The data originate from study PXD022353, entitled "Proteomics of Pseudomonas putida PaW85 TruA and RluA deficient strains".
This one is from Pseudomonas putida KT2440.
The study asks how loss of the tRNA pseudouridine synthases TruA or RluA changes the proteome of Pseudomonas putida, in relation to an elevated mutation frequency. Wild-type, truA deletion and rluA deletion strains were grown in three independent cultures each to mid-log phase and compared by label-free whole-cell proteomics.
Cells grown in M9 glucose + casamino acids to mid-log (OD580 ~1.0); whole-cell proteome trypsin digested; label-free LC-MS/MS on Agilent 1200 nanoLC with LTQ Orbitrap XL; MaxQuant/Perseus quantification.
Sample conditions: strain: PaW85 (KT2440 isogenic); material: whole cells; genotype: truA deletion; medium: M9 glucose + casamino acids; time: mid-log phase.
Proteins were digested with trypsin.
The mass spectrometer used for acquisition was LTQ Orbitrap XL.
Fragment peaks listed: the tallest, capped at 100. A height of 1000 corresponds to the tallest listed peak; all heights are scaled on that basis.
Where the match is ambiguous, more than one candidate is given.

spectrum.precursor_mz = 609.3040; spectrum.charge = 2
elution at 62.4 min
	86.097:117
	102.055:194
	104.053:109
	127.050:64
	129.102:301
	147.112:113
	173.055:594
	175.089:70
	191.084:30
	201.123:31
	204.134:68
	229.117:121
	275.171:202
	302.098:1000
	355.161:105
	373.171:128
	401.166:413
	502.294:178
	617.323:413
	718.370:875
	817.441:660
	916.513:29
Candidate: GDEVVTN(+0.98)GGIAGK
Estimated probability: 99%
Elemental formula: C50H84N14O21
Calculated mass: 1216.5935 Da
Precursor mass error: -0.1 ppm
Share of listed intensity explained: 93%
Bond coverage: 9 of 12
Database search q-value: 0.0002
From protein: Sec translocon accessory complex subunit YajC (yajC, Q88PL6)
Residues: 61-73
Species: Pseudomonas putida
Ion assignments: 86.097 [immonium L/I], 102.055 [immonium E], 129.102 [y1-H2O+], 147.112 [y1+], 173.055 [b2+], 201.123 [internal-VT], 204.134 [y2+], 229.117 [internal-EV], 275.171 [y3+], 302.098 [b3+], 373.171 [a4+], 401.166 [b4+], 502.294 [y6+], 617.323 [y7+], 718.370 [y8+], 817.441 [y9+], 916.513 [y10+]